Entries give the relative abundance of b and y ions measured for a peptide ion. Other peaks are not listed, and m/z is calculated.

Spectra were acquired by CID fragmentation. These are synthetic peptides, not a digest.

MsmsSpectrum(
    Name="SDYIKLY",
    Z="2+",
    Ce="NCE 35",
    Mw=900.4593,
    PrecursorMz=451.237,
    peakList=[(182.081, 220, "y1"), (203.066, 380, "b2"), (268.676, 10, "y4²⁺"), (295.165, 70, "y2"), (350.207, 150, "y5²⁺"), (360.700, 40, "b6²⁺"), (366.130, 230, "b3"), (407.721, 30, "y6²⁺"), (423.260, 360, "y3"), (479.214, 90, "b4"), (536.344, 440, "y4"), (607.309, 40, "b5"), (699.408, 1000, "y5"), (720.393, 220, "b6"), (814.435, 20, "y6")]
)

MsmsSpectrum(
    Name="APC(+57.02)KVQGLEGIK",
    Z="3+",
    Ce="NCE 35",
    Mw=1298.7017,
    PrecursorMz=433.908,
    peakList=[(169.097, 100, "b2"), (317.218, 75, "y3"), (422.250, 25, "y8²⁺"), (427.731, 375, "b8²⁺"), (446.261, 50, "y4"), (486.298, 75, "y9²⁺"), (520.763, 50, "b10²⁺"), (566.313, 1000, "y10²⁺"), (614.840, 500, "y11²⁺"), (616.366, 200, "y6")]
)

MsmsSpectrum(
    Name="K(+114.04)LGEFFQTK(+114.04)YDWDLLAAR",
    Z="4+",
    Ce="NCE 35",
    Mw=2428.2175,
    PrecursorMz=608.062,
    peakList=[(175.119, 10, "y1"), (215.642, 40, "y4²⁺"), (246.156, 100, "y2"), (272.184, 90, "y5²⁺"), (317.193, 700, "y3"), (329.698, 20, "y6²⁺"), (356.229, 30, "b2"), (413.251, 10, "b3"), (418.719, 110, "b6²⁺"), (422.737, 70, "y7²⁺"), (430.277, 890, "y4"), (480.251, 20, "y8²⁺"), (482.748, 250, "b7²⁺"), (489.253, 10, "y11³⁺"), (531.939, 90, "y12³⁺"), (533.272, 70, "b8²⁺"), (542.293, 40, "b4"), (543.361, 270, "y5"), (561.783, 210, "y9²⁺"), (580.962, 90, "y13³⁺"), (591.286, 90, "b12³⁺"), (629.628, 160, "b13³⁺"), (654.341, 380, "b9²⁺"), (658.388, 240, "y6"), (667.323, 610, "b14³⁺"), (682.852, 150, "y10²⁺"), (689.362, 150, "b5"), (692.006, 30, "y16³⁺"), (705.018, 750, "b15³⁺"), (728.697, 220, "b16³⁺"), (733.375, 170, "y11²⁺"), (735.872, 90, "b10²⁺"), (752.376, 40, "b17³⁺"), (793.386, 80, "b11²⁺"), (797.405, 120, "y12²⁺"), (836.430, 50, "b6"), (844.468, 10, "y7"), (886.426, 120, "b12²⁺"), (943.939, 20, "b13²⁺"), (944.473, 1000, "y14²⁺"), (964.489, 20, "b7"), (1000.481, 220, "b14²⁺"), (1057.023, 20, "b15²⁺")]
)

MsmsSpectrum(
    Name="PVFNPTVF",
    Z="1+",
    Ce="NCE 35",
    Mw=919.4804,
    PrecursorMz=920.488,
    peakList=[(344.197, 20, "b3"), (458.240, 270, "b4"), (463.255, 100, "y4"), (555.293, 20, "b5"), (577.298, 50, "y5"), (656.340, 90, "b6"), (724.366, 20, "y6"), (755.409, 1000, "b7")]
)

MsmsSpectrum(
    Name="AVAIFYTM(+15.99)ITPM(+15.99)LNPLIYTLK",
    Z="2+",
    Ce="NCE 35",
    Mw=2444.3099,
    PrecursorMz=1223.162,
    peakList=[(361.245, 10, "y3"), (524.308, 150, "y4"), (637.392, 40, "y5"), (665.366, 20, "b6"), (750.476, 20, "y6"), (766.413, 40, "b7"), (766.941, 10, "y13²⁺"), (840.459, 10, "y14²⁺"), (847.529, 130, "y7"), (890.983, 20, "y15²⁺"), (913.449, 110, "b8"), (961.572, 110, "y8"), (972.515, 40, "y16²⁺"), (1026.533, 200, "b9"), (1046.049, 40, "y17²⁺"), (1074.656, 50, "y9"), (1127.581, 330, "b10"), (1138.109, 20, "y19²⁺"), (1187.644, 30, "y20²⁺"), (1318.744, 1000, "y11"), (1371.669, 20, "b12"), (1419.792, 580, "y12"), (1484.753, 50, "b13"), (1532.876, 150, "y13"), (1598.796, 60, "b14"), (1679.911, 60, "y14"), (1780.959, 60, "y15"), (1808.932, 20, "b16"), (1922.017, 90, "b17"), (1944.022, 30, "y16")]
)

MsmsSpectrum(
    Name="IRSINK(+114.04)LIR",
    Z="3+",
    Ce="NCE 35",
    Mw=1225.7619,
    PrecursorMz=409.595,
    peakList=[(175.119, 573, "y1"), (201.147, 98, "y3²⁺"), (270.192, 110, "b2"), (288.203, 830, "y2"), (292.679, 73, "b5²⁺"), (322.216, 293, "y4²⁺"), (357.224, 232, "b3"), (379.238, 329, "y5²⁺"), (401.287, 1000, "y3"), (413.748, 37, "b6²⁺"), (435.780, 12, "y6²⁺"), (470.309, 830, "b4"), (479.296, 61, "y7²⁺"), (526.832, 232, "b8²⁺"), (557.346, 537, "y8²⁺"), (584.352, 281, "b5"), (643.425, 85, "y4"), (757.468, 24, "y5"), (826.489, 24, "b6")]
)

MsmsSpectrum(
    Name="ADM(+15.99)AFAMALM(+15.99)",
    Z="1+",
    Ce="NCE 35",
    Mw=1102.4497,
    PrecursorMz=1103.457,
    peakList=[(481.215, 90, "y4"), (552.252, 120, "y5"), (623.249, 100, "b6"), (699.320, 50, "y6"), (754.290, 370, "b7"), (770.358, 60, "y7"), (825.327, 690, "b8"), (917.393, 20, "y8"), (938.411, 1000, "b9")]
)

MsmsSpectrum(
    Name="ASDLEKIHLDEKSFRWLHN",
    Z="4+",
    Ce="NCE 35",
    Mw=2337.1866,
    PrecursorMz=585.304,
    peakList=[(270.120, 10, "y2"), (274.103, 20, "b3"), (447.738, 20, "b8²⁺"), (480.246, 20, "y7²⁺"), (482.249, 30, "y11³⁺"), (504.280, 20, "b9²⁺"), (516.230, 10, "b5"), (527.936, 40, "y12³⁺"), (544.293, 30, "y8²⁺"), (561.793, 30, "b10²⁺"), (565.630, 1000, "y13³⁺"), (569.283, 20, "y4"), (608.815, 200, "y9²⁺"), (626.314, 20, "b11²⁺"), (651.343, 120, "y15³⁺"), (652.671, 70, "b16³⁺"), (666.328, 80, "y10²⁺"), (689.037, 170, "y16³⁺"), (690.362, 110, "b12²⁺"), (722.870, 120, "y11²⁺"), (725.384, 10, "y5"), (727.380, 840, "y17³⁺"), (736.052, 320, "b18³⁺"), (756.390, 290, "y18³⁺"), (791.400, 50, "y12²⁺"), (847.942, 40, "y13²⁺"), (894.468, 10, "b8"), (959.485, 10, "y7")]
)

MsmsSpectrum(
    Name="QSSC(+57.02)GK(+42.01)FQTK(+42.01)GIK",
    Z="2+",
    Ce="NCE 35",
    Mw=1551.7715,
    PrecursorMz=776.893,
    peakList=[(260.197, 20, "y2"), (303.130, 30, "b3"), (317.218, 230, "y3"), (358.719, 30, "y6²⁺"), (419.182, 510, "b7²⁺"), (463.161, 30, "b4"), (483.211, 40, "b8²⁺"), (487.324, 200, "y4"), (517.306, 40, "y8²⁺"), (520.182, 220, "b5"), (533.735, 20, "b9²⁺"), (545.816, 10, "y9²⁺"), (588.372, 500, "y5"), (618.788, 40, "b10²⁺"), (625.832, 150, "y10²⁺"), (647.298, 60, "b11²⁺"), (669.348, 300, "y11²⁺"), (690.288, 110, "b6"), (703.840, 100, "b12²⁺"), (712.864, 240, "y12²⁺"), (716.430, 580, "y6"), (837.356, 60, "b7"), (863.499, 1000, "y7"), (965.415, 90, "b8"), (1033.604, 150, "y8"), (1066.462, 40, "b9"), (1090.625, 430, "y9"), (1236.568, 40, "b10"), (1250.656, 90, "y10"), (1293.589, 10, "b11"), (1337.688, 100, "y11"), (1406.673, 100, "b12"), (1424.720, 100, "y12")]
)

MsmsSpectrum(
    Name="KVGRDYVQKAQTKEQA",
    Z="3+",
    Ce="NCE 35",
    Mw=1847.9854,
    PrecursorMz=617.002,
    peakList=[(218.114, 30, "y2"), (228.171, 20, "b2"), (278.664, 40, "b5²⁺"), (347.156, 30, "y3"), (360.195, 30, "b6²⁺"), (388.201, 20, "y7²⁺"), (409.730, 120, "b7²⁺"), (441.293, 40, "b4"), (452.248, 260, "y8²⁺"), (473.759, 330, "b8²⁺"), (475.251, 150, "y4"), (516.278, 110, "y9²⁺"), (537.806, 1000, "b9²⁺"), (556.320, 400, "b5"), (565.812, 210, "y10²⁺"), (573.325, 700, "b10²⁺"), (576.299, 970, "y5"), (637.354, 200, "b11²⁺"), (647.344, 370, "y11²⁺"), (687.878, 340, "b12²⁺"), (704.357, 340, "y6"), (719.383, 110, "b6"), (751.926, 540, "b13²⁺"), (775.394, 730, "y7"), (782.908, 20, "y13²⁺"), (811.418, 380, "y14²⁺"), (816.447, 690, "b14²⁺"), (818.452, 270, "b7"), (860.952, 510, "y15²⁺"), (880.476, 50, "b15²⁺"), (903.489, 230, "y8"), (946.510, 320, "b8"), (1031.548, 20, "y9"), (1074.605, 50, "b9"), (1145.643, 20, "b10"), (1293.680, 10, "y11")]
)

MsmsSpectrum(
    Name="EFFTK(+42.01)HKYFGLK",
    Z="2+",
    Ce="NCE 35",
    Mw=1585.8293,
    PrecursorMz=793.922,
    peakList=[(260.197, 40, "y2"), (277.118, 80, "b2"), (317.218, 220, "y3"), (378.226, 70, "y6²⁺"), (424.187, 70, "b3"), (446.756, 90, "y7²⁺"), (464.287, 230, "y4"), (480.751, 30, "b7²⁺"), (525.234, 40, "b4"), (531.808, 70, "y8²⁺"), (562.282, 20, "b8²⁺"), (582.332, 490, "y9²⁺"), (627.350, 540, "y5"), (635.816, 80, "b9²⁺"), (655.866, 900, "y10²⁺"), (664.327, 80, "b10²⁺"), (695.340, 50, "b5"), (720.869, 750, "b11²⁺"), (729.401, 1000, "y11²⁺"), (755.445, 430, "y6"), (832.399, 210, "b6"), (892.504, 870, "y7"), (960.494, 220, "b7"), (1062.609, 320, "y8"), (1123.557, 170, "b8"), (1163.657, 300, "y9"), (1270.625, 280, "b9"), (1310.726, 130, "y10"), (1327.647, 100, "b10"), (1440.731, 200, "b11")]
)

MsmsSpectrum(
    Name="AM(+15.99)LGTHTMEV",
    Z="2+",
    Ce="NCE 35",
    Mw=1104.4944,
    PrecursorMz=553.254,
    peakList=[(219.080, 100, "b2"), (247.129, 40, "y2"), (332.164, 70, "b3"), (364.673, 10, "b7²⁺"), (378.169, 10, "y3"), (389.185, 20, "b4"), (430.194, 50, "b8²⁺"), (444.218, 20, "y8²⁺"), (479.217, 30, "y4"), (490.233, 20, "b5"), (494.715, 1000, "b9²⁺"), (517.736, 40, "y9²⁺"), (616.276, 30, "y5"), (627.292, 40, "b6"), (717.324, 30, "y6"), (728.340, 30, "b7"), (774.345, 160, "y7"), (859.380, 210, "b8"), (887.429, 260, "y8"), (988.423, 120, "b9")]
)

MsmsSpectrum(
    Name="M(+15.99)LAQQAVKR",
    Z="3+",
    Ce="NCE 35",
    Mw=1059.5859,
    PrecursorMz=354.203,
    peakList=[(175.119, 30, "y1"), (261.127, 121, "b2"), (303.214, 182, "y2"), (365.222, 91, "y6²⁺"), (400.741, 1000, "y7²⁺"), (402.282, 30, "y3"), (457.283, 182, "y8²⁺"), (473.319, 30, "y4")]
)